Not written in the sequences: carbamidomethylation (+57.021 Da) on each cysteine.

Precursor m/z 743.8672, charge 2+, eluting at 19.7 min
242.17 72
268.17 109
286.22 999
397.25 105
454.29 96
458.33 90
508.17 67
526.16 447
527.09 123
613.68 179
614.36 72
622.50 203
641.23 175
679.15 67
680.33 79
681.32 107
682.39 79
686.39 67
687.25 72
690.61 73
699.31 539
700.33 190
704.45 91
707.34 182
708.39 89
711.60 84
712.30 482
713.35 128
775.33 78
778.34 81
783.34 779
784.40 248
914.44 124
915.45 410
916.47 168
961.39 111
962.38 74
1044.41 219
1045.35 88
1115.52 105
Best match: LEEAEK(+4)AADESER(+6)
Assignment confidence: confident, 99%
Other contenders: none
Modified residues: a SILAC label on K6 and a heavy SILAC label on R13
Molecular formula: C53[13C]6H93[2H]4N17O27
Monoisotopic mass: 1485.7192 Da
Mass error: +0.4 ppm
Backbone bonds with an ion: 8 of 12
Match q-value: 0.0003
Ion assignments: 397.25 [y3], 458.33 [y8^2], 508.17 [y4-18], 526.16 [y4], 527.09 [y4 iso1], 641.23 [y5], 686.39 [b6-18], 704.45 [b6], 712.30 [y6], 713.35 [y6 iso1], 775.33 [b7], 783.34 [y7], 784.40 [y7 iso1], 915.45 [y8], 916.47 [y8 iso1], 961.39 [b9], 962.38 [b9 iso1], 1044.41 [y9], 1045.35 [y9 iso1], 1115.52 [y10]

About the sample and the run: The biological material was derived from Homo sapiens. Digestion was done with trypsin. The fragmentation method was CID, and the measurements were made on LTQ Orbitrap Velos. Expect fragment mass errors of up to 0.5 m/z.